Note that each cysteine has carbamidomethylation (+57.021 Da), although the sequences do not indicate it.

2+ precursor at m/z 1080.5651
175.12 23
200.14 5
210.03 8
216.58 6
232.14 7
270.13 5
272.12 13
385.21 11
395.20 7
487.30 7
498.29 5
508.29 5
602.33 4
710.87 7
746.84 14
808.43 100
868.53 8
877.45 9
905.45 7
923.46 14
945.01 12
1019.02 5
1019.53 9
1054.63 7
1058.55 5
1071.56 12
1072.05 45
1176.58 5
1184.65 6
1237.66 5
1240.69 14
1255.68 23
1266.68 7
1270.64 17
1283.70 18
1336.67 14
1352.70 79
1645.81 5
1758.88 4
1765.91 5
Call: AAEIIQNNLNRDSNVIYGR (almost certain)
Calculated monoisotopic mass: 2159.1083 Da
Intensity explained: 66%
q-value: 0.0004
Source protein: 4-hydroxy-tetrahydrodipicolinate reductase (dapB, Q6LYR5)
Organism: Methanococcus maripaludis
Residues the ladder does not order: A1-E3, Q6-N7, N8-R11, S13-V15
Ions assigned:
y1: 175.12
y2: 232.14
b3: 272.12
b4: 385.21
y3: 395.20
b5: 498.29
y4: 508.29
y12(2+): 710.87
y7: 808.43
y8-18: 905.45
y8: 923.46
y16(2+): 945.01
precursor-18(2+): 1071.56
precursor-17(2+): 1072.05
y10-17: 1176.58
b11: 1237.66
b12: 1352.70
y14-17: 1645.81
y15-17: 1758.88
b16: 1765.91

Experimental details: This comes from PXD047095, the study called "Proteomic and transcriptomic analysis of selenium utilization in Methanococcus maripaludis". This sample is of Methanococcus maripaludis origin. The study asks which genes and proteins of the methanogenic archaeon Methanococcus maripaludis respond to selenium supply. Five replicate cultures grown with selenite (culture 0) were serially passaged eight times in selenium-free medium (cultures 1 to 8), and the proteome and transcriptome of selenium-adequate and selenium-depleted cells were compared. Selenium sources and putative transporter mutants were further tested with a reporter strain. Cell pellets lysed in urea/thiourea, reduced with DTT, alkylated with iodoacetamide, trypsin digested, ZipTip C18 desalted; nanoLC on Acclaim PepMap C18 with label-free DDA on a Q Exactive HF via NanoMate. Experimental condition: strain: JJ (DSM 2067); genome: CP026606; material: cells; medium: McSe medium. Protein cleavage by trypsin. Precursor fragmentation: HCD.